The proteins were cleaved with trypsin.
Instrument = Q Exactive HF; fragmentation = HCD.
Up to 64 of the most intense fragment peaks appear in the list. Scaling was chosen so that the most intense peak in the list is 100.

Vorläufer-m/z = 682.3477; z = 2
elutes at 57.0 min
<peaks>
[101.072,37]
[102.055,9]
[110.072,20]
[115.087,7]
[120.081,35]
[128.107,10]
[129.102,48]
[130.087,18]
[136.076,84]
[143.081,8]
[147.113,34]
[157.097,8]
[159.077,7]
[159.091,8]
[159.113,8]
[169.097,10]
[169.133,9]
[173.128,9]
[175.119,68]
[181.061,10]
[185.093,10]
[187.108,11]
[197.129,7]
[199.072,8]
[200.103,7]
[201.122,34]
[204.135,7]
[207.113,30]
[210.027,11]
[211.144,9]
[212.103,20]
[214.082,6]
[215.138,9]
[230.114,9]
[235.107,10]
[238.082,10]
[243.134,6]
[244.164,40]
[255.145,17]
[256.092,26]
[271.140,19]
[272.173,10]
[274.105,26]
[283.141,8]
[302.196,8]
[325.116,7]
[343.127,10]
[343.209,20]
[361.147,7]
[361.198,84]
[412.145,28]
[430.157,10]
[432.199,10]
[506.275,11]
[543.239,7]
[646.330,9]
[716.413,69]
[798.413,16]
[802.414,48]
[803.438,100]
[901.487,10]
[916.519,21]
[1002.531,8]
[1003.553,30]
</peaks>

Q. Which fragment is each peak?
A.
a1+	102.055
imm Y	136.076
int(SP-CO)	157.097
int(AP)	169.097
int(SL-CO)	173.128
y1+	175.119
int(SP)	185.093
b2-H2O+	199.072
int(SL)	201.122
int(YA-CO)	207.113
int(PL)	211.144
int(YA)	235.107
y2-NH3+	255.145
b3-H2O+	256.092
y2+	272.173
b3+	274.105
b4-H2O+	343.127
y3+	343.209
b5-H2O+	430.157
y4+	506.275
b6-H2O+	543.239
y6+	716.413
y7+	803.438
y8+	916.519
y9+	1003.553

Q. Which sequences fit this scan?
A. (ac)-SSGSSLSPLYAPR (confident)

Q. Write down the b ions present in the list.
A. b3.

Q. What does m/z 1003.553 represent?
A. The ion y9+ accounts for m/z 1003.553: the last 9 residues (SLSPLYAPR), charge 1+.

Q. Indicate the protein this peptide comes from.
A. C3H1-type domain-containing protein (PHATRDRAFT_49355, B7GAB9), residues 2 to 14; the same sequence is also encoded elsewhere (other genes: 1).